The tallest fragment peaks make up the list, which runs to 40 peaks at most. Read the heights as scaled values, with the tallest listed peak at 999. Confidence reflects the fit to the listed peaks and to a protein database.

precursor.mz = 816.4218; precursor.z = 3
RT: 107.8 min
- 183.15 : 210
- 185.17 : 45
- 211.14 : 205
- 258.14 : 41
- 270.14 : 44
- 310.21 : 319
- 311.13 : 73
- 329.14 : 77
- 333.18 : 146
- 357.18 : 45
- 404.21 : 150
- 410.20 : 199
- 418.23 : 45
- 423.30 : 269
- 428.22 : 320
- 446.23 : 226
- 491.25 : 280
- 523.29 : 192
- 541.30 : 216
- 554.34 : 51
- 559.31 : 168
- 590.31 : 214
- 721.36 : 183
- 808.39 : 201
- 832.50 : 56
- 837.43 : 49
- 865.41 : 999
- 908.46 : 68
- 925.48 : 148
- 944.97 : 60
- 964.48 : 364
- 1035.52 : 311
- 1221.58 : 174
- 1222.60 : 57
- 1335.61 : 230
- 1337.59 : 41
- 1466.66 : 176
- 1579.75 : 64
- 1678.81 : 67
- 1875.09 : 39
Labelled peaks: 333.18 [y3], 404.21 [y4], 491.25 [y5], 590.31 [y6], 721.36 [y7], 808.39 [y8], 865.41 [y9], 964.48 [y10], 1035.52 [y11], 1221.58 [y13], 1335.61 [y14], 1466.66 [y15], 1579.75 [y16], 1678.81 [y17], 944.97 [y19^2], 446.23 [b5], 559.31 [b6], 258.14 [y2-H2O], 329.14 [b4-H2O], 428.22 [b5-H2O], 541.30 [b6-H2O], 418.23 [a5], 183.15 [int(IP-CO)], 211.14 [int(IP)], 310.21 [int(VIP)], 357.18 [int(GEAV)], 423.30 [int(VIPI)], 554.34 [int(PIVIM)]
Best hit: ASSTVIPIVIMNGEAVGSMVSAGEK
ID confidence: 99%
Close rivals: none
Modified residues: none
Formula: C104H179N27O36S2
Monoisotopic mass: 2446.2447 Da
Precursor error: -0.5 ppm
Cleavages seen: 16 of 24
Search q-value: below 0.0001
Source protein: Phosphotransferase enzyme IIA component PtsA (ptsA, P50829)
Location: 129-153
Organism: Bacillus subtilis
Measured neutral mass: 2446.244 Da
Residues whose order the peaks leave open: A1-V5, P7-I8, G13-E14, G23-K25

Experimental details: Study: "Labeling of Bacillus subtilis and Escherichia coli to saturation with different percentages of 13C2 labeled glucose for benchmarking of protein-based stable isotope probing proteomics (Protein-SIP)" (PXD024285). Organisms in this study: Escherichia coli and Bacillus subtilis subsp. subtilis 6051-HGW. Experimental condition: strain: ATCC 6051; material: cells; medium: Bacillus minimal medium with glucose; treatment: glucose-2-13C labeling; dose: 0% 13C2 glucose (natural abundance). Digestion protease: trypsin. Spectra were acquired by HCD fragmentation; the instrument was Q Exactive Plus.